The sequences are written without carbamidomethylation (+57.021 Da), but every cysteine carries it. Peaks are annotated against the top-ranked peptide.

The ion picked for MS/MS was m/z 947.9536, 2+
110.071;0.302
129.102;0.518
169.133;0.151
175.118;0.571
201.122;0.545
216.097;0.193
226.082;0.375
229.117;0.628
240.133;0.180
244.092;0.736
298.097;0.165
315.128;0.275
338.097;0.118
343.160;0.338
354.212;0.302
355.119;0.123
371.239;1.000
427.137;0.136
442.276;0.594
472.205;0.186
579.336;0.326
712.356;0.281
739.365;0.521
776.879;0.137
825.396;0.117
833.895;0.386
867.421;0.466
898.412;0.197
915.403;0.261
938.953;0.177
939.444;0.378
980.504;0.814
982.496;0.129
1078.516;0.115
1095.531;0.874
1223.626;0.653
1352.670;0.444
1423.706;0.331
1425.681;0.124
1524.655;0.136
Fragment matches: 110.07: imm H; 175.12: y1; 201.12: a2; 216.10: int EN-CO; 226.08: int EN-H2O; 229.12: b2; 244.09: int EN; 298.10: int CH; 315.13: int NEA; 343.16: b3; 354.21: y3-NH3; 371.24: y3; 442.28: y4; 472.21: b4; 579.34: y5; 712.36: y12^2; 739.37: y6; 776.88: y13^2; 833.90: y14^2; 867.42: y7; 898.41: y15^2; 915.40: b8; 938.95: parent-H2O^2; 939.44: parent-NH3^2; 980.50: y8; 1095.53: y9; 1223.63: y10; 1352.67: y11; 1423.71: y12; 1524.66: b13
Suggested sequence: VENEAEKDLQCHAPVR
Chance of being right: 0.99
PTMs: only the fixed ones
Molecular formula: C78H127N25O28S
Intensity explained: 88%
Backbone bonds with an ion: 14 of 15

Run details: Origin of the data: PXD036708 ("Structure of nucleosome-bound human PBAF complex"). The sample was sourced from Homo sapiens. Recorded for this sample: strain: Expi293F; material: purified recombinant PBAF complex bound to acetylated nucleosome; treatment: DSS cross-linking with ADP-BeF3. Digestion was done with trypsin. Fragment spectra were generated by HCD and measured on Q Exactive.